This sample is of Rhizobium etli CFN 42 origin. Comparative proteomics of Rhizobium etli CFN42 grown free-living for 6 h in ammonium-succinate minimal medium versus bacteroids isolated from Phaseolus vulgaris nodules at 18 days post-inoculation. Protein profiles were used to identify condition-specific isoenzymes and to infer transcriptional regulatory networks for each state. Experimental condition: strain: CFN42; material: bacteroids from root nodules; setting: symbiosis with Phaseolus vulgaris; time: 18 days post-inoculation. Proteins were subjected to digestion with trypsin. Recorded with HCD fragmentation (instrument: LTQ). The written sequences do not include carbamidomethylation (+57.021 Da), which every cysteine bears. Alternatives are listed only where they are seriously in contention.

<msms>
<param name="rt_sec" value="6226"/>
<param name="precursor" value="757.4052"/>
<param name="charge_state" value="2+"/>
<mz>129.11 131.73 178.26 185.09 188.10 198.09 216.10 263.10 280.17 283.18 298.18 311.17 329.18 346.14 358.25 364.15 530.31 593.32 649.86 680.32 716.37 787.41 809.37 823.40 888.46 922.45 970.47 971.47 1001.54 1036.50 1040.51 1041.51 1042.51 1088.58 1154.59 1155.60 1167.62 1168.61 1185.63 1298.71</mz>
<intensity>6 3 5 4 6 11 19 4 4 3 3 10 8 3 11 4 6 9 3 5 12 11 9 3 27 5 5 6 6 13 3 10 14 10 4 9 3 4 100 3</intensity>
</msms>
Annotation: 530.31 y5, 716.37 y7 +GE, 787.41 y8 +A, 888.46 y9 +T, 1001.54 y10 +I, 1088.58 y11 +S, 1185.63 y12 +P, 593.32 y12^2, 1298.71 y13 +L, 649.86 y13^2, 216.10 b2 +NT, 329.18 b3 +L, 1167.62 y12-H2O, 1168.61 y12-NH3, 198.09 b2-H2O, 311.17 b3-H2O, 188.10 a2, 185.09 int PS, 280.17 int LPS-H2O, 298.18 int LPS
Best candidate: NTLPSITAGEAGLNR
Conf.: 0.99
Runners-up: nothing close
PTMs: none
Molecular formula: C63H108N20O23
Monoisotopic mass: 1512.7896 Da
Precursor error: +4.1 ppm
Protein match: RNA polymerase sigma factor RpoH (rpoH1, Q2K4Y1)
Residues: 4-18
Organism: Rhizobium etli
Probably co-isolated: FDTINLESTETSR, charge 2, m/z 756.87; its peaks: 263.10 b2, 364.15 b3, 680.32 y6, 809.37 y7, 922.45 y8, 1036.50 y9